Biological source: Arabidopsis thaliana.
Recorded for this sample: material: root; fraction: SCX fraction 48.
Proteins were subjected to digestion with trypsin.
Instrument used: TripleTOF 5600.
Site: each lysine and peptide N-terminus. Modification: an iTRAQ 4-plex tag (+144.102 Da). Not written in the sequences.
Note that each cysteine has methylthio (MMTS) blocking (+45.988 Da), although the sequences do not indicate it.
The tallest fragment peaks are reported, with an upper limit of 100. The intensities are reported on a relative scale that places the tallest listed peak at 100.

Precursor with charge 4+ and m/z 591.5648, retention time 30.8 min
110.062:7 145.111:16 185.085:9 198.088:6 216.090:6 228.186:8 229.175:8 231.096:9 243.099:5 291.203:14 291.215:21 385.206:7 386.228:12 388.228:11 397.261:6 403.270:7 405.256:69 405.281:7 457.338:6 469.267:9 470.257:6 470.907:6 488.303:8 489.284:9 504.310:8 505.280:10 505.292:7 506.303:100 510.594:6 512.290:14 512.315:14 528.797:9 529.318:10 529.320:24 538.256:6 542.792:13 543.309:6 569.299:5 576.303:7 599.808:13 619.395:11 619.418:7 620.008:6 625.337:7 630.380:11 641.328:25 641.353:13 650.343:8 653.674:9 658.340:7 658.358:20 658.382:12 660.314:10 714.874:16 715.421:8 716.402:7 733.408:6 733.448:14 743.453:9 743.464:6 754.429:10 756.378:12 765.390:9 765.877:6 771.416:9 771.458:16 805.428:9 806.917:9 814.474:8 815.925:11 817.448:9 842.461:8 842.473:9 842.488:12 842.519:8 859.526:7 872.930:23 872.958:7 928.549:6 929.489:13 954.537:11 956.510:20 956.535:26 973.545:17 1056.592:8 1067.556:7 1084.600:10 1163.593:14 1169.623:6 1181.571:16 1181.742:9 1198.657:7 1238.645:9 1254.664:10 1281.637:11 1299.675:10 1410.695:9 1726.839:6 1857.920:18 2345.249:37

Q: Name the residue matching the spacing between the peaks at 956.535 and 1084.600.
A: Spacing 128.065 -> glutamine (Q), residue mass 128.059.

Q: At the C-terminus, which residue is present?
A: Residue: lysine (K).

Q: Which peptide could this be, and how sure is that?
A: IRDELANQNTETTNLTNK - 99%

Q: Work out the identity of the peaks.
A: {"intact tag": 145.111, "internal TE": 231.096, "y1": 291.215, "b5++": 386.228, "y2-NH3": 388.228, "b2-NH3": 397.261, "y2": 405.256, "b7-NH3++": 470.257, "y3-H2O": 488.303, "y3-NH3": 489.284, "y3": 506.303, "b3-NH3": 512.290, "b3": 529.320, "b8++": 542.792, "b9++": 599.808, "y4": 619.395, "b4-NH3": 641.328, "b10++": 650.343, "b4": 658.358, "b11++": 714.874, "y5-H2O": 715.421, "y5-NH3": 716.402, "a5": 743.453, "b5-NH3": 754.429, "b12-H2O++": 756.378, "b12++": 765.390, "b5": 771.458, "b13-H2O++": 806.917, "b13++": 815.925, "y6-NH3": 817.448, "b6": 842.488, "b14++": 872.930, "b15++": 929.489, "b7": 956.535, "a8": 1056.592, "b8-NH3": 1067.556, "b8": 1084.600, "b10": 1299.675, "b11-H2O": 1410.695, "b14-H2O": 1726.839, "b15": 1857.920}

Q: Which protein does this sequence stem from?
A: (thale cress) hypothetical protein (AT9943_LOCUS6875, A0A7G2ECP8), residues 143 to 160 (not unique: other genes encoding it, 1).

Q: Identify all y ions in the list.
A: y1, y2, y3 and y4.

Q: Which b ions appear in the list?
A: b3, b4, b5, b6, b7, b8, b9, b10, b11, b12, b13, b14 and b15.